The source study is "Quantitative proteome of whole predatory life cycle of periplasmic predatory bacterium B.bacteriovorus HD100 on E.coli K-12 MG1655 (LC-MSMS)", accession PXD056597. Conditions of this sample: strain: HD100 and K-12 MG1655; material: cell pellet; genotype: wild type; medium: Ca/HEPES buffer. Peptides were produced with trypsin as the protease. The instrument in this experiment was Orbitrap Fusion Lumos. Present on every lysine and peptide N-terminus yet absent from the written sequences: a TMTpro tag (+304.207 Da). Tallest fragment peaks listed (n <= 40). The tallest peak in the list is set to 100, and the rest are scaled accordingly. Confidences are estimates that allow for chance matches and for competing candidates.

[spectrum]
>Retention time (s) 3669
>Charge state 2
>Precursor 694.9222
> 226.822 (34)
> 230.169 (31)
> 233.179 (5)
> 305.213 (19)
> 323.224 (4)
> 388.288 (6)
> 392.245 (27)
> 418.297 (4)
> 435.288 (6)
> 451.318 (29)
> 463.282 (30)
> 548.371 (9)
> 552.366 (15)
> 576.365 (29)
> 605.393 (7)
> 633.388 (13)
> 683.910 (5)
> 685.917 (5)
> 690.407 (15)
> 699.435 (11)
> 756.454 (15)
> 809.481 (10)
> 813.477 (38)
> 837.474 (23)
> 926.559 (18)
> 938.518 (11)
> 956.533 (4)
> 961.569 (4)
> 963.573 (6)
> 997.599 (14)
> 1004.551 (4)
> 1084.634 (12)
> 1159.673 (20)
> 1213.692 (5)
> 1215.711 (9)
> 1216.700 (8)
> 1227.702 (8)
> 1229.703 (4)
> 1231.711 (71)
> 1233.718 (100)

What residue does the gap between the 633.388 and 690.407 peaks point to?
The two peaks differ by 57.019; this matches glycine (G), residue mass 57.021.

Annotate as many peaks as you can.
451.318 is y1, 552.366 is y2, 699.435 is y3, 756.454 is y4, 813.477 is y5, 926.559 is y6, 997.599 is y7, 392.245 is b1, 463.282 is b2, 576.365 is b3, 633.388 is b4, 690.407 is b5, 837.474 is b6, 938.518 is b7, 435.288 is a2, 548.371 is a3, 605.393 is a4, 809.481 is a6, 685.917 is precursor-H2O²⁺, 305.213 is whole tag

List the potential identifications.
SALGGFTK (0.99)

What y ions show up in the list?
y1, y2, y3, y4, y5, y6 and y7.

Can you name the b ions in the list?
b1, b2, b3, b4, b5, b6 and b7.

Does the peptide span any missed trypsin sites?
No missed sites.

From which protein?
Uncharacterized protein (Bd1012, Q6MP53), residues 423 to 430.